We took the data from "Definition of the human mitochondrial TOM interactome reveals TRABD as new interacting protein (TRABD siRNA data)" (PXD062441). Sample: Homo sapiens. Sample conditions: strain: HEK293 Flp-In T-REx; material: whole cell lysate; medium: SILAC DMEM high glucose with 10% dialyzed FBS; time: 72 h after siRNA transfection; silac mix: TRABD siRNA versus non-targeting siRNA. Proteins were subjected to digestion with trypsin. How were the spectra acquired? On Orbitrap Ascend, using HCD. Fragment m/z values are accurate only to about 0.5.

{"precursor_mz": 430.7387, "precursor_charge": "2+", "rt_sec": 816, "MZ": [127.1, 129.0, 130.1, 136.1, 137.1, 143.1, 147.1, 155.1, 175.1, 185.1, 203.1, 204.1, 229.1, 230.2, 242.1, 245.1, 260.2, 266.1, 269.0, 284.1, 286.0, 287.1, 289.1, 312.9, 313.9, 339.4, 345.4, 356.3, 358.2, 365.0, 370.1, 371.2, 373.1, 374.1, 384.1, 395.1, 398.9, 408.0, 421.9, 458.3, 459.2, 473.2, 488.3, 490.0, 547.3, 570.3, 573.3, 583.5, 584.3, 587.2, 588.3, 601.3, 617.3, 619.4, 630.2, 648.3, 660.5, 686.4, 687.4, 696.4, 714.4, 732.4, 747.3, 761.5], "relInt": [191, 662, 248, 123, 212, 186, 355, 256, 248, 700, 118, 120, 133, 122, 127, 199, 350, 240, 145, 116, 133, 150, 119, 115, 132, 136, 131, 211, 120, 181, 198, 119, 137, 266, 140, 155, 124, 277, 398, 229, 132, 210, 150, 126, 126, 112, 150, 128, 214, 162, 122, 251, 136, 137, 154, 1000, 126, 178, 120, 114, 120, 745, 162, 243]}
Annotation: 147.1 is y1; 260.2 is y2; 547.3 is y5; 660.5 is y6; 601.3 is b6; 714.4 is b7; 129.0 is y1-H2O; 242.1 is y2-H2O; 696.4 is b7-H2O; 421.9 is prec-H2O++
Best candidate: EALEASIK
Certainty: tentative, 60%
Alternatives: KDEEVLK (doubtful, 20%)
The fragments do not clearly separate these candidates.
Measured neutral mass: 859.463 Da